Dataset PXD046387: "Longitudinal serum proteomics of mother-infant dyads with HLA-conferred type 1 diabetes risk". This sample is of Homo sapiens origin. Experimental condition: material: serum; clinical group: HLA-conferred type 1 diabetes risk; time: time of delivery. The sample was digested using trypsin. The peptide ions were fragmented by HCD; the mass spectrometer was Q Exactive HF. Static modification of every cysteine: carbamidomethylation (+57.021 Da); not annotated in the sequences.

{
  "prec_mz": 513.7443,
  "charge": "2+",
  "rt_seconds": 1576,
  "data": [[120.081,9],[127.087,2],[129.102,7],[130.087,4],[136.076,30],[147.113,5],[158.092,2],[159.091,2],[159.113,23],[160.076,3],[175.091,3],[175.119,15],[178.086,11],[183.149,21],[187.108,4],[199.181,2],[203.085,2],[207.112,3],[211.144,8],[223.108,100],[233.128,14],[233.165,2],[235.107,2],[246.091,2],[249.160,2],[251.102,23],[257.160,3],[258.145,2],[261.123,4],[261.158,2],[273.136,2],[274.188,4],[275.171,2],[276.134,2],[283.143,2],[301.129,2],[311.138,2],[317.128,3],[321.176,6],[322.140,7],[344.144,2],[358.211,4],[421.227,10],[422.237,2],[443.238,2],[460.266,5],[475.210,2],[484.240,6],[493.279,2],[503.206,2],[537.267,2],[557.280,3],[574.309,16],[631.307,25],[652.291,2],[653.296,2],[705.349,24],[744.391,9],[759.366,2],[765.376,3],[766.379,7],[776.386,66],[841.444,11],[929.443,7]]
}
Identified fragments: y1+ +R at 175.119 | y2+ +V at 274.188 | y3+ +W at 460.266 | y4+ +N at 574.309 | y5+ +M at 705.349 | y6+ +A at 776.386 | b2+ +SY at 251.102 | b3+ +A at 322.140 | y1-NH3+ at 158.092 | y2-NH3+ at 257.160 | y3-NH3+ at 443.238 | y4-NH3+ at 557.280 | y6-NH3+ at 759.366 | a2+ at 223.108 | int AM-CO at 175.091 | int AM at 203.085 | int YA-CO at 207.112 | int YA at 235.107 | int MN at 246.091 | int NW-CO at 273.136 | int NW at 301.129 | int AMN at 317.128 | int AMNW at 503.206 | imm Y at 136.076 | imm W at 159.091
Peptide: SYAMNWVR (prob. 99%)
Mods: none | Molecular formula: C46H67N13O12S | Error: -1.2 ppm | Bond coverage: 6 of 7 | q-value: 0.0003 | Source protein: Immunoglobulin heavy variable 7-4-1 (IGHV7-4-1, A0A0J9YVY3) | Species: Homo sapiens | Residues the ladder does not order: S1-Y2